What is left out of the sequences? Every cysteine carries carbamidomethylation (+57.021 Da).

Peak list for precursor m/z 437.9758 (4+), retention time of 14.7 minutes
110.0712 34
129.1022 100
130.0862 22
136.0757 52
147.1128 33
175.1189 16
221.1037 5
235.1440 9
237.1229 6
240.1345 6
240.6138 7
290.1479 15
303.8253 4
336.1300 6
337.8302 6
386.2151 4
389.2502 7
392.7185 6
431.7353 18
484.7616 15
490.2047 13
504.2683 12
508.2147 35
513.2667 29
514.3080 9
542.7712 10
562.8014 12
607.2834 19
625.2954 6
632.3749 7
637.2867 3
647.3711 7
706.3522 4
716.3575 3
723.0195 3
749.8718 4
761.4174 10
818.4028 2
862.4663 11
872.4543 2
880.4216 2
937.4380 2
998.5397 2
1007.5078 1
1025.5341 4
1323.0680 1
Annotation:
129.1022  y1-H2O+
136.0757  imm(Y)
508.2147  b5-H2O+
110.0712  imm(H)
147.1128  y1+
513.2667  y8++
130.0862  y1-NH3+
607.2834  b6-H2O+
431.7353  y7++
562.8014  y9++
862.4663  y7+
761.4174  y6+
632.3749  y5+
389.2502  y3+
336.1300  b3-H2O+
625.2954  b6+
706.3522  b7-H2O+
1025.5341  y8+
1007.5078  y8-H2O+
Likeliest peptide: ESHTAVVYTEKDNKK
Reliability: secure, 99%
Modified residues: none
Molecular formula: C75H121N21O27
Calculated monoisotopic mass: 1747.8741 Da
Mass error: +0.0 ppm
Protein: Host cell factor 1 (HCFC1, P51610)
Location: 201-215
Measured neutral mass: 1747.874 Da

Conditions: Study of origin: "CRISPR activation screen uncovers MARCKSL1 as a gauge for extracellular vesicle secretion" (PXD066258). The sample is from Homo sapiens. The protease here was trypsin. For these spectra the fragmentation method was HCD.